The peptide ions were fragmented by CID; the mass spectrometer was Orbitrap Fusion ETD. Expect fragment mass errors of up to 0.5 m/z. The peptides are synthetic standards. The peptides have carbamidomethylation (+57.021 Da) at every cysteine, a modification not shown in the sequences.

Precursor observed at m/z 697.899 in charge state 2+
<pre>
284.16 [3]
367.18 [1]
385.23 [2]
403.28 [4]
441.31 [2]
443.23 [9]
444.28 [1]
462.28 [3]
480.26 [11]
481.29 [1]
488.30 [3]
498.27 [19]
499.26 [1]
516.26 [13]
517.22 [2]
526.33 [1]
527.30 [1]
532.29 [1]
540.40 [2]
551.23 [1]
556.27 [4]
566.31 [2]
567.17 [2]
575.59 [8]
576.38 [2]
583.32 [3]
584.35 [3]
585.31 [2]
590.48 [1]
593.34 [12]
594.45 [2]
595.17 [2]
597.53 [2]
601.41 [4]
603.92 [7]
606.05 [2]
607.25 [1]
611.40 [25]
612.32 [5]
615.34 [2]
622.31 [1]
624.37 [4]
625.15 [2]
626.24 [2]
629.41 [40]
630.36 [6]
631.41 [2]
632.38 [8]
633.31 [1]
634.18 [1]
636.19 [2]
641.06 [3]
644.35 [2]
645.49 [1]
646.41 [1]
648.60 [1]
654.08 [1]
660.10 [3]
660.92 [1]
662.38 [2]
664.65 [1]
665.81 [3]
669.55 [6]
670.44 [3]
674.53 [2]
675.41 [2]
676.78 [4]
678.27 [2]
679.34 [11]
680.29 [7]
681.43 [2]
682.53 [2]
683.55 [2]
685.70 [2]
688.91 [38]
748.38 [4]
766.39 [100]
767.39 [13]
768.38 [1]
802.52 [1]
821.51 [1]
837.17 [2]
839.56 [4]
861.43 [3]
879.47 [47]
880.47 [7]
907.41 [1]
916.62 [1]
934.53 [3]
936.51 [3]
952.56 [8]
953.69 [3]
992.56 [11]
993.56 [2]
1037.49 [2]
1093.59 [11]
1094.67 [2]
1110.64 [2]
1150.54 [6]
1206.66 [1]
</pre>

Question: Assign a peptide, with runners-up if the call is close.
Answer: STLTLIPLLGTHE
ID confidence: 0.99

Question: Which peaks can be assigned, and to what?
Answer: 443.23 = y4, 556.27 = y5, 766.39 = y7, 879.47 = y8, 992.56 = y9, 1093.59 = y10, 603.92 = y11++, 403.28 = b4, 516.26 = b5, 629.41 = b6, 839.56 = b8, 952.56 = b9, 748.38 = y7-H2O, 861.43 = y8-H2O, 284.16 = b3-H2O, 385.23 = b4-H2O, 498.27 = b5-H2O, 611.40 = b6-H2O, 934.53 = b9-H2O, 488.30 = a5, 601.41 = a6, 688.91 = precursor-H2O++, 444.28 = y4 M+1, 499.26 = b5-H2O M+1, 517.22 = b5 M+1, 612.32 = b6-H2O M+1, 630.36 = b6 M+1, 767.39 = y7 M+1, 880.47 = y8 M+1, 953.69 = b9 M+1, 993.56 = y9 M+1, 1094.67 = y10 M+1

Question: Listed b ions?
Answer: b4, b5, b6, b8 and b9.